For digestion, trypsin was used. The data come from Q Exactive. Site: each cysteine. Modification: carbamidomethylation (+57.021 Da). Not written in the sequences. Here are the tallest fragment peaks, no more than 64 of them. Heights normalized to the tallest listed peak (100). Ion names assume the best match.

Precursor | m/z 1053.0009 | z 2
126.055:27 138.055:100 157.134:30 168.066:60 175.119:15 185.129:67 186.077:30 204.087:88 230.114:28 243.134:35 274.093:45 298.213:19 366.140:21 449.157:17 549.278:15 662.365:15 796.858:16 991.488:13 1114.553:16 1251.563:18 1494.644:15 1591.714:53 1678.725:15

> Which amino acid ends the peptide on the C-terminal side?
Arginine, written R.

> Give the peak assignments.
185.129 -> b2 | 1591.714 -> y14 | 157.134 -> a2 | 298.213 -> b3 | 1251.563 -> y10 | 1678.725 -> y15 | 1494.644 -> y13 | 175.119 -> y1 | 549.278 -> y4 | 662.365 -> y5 | 991.488 -> y8

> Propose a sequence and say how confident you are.
AIIESPGGEMEEAELTSWR [0.99]

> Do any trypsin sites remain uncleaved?
Count: 0.

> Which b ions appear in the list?
b2 and b3.